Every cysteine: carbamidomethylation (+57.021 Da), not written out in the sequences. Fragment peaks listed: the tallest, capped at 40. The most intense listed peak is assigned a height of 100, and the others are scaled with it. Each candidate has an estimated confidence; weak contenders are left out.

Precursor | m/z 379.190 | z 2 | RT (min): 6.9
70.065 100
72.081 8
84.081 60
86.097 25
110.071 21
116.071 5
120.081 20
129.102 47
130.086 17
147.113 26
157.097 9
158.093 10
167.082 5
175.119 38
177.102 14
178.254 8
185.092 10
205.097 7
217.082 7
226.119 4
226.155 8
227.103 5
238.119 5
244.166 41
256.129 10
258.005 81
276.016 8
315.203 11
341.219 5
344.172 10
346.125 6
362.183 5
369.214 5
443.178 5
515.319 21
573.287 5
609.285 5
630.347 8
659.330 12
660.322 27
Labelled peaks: P immonium (70.065), K-NH3 immonium (84.081), y1-H2O (129.102), y1-NH3 (130.086), y1 (147.113), a2 (157.097), b2-H2O (167.082), b2 (185.092), y2-H2O (226.155), y2 (244.166), y3 (315.203), int(SEE) (346.125), b4 (443.178), y5 (573.287), y6 (660.322)
Best match: PSEEAPK
How sure: near certain
Mods: none; Backbone bonds with an ion: 5 of 6; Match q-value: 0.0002; From protein: Coiled-coil domain-containing protein 86 (CCDC86, Q9H6F5); Position in protein: 120-126; Residues whose order the peaks leave open: none

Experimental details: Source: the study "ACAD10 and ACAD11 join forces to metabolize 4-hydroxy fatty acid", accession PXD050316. The sample was prepared from Homo sapiens. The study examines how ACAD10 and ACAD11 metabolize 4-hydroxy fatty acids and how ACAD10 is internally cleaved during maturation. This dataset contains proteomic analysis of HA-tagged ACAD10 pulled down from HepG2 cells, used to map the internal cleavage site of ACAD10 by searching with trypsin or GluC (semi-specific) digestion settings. Recorded for this sample: material: cell lysate affinity pull-down; extract: anti-HA pull-down. Enzyme used for proteolysis: trypsin. Spectra were recorded on Orbitrap Fusion Lumos using HCD fragmentation.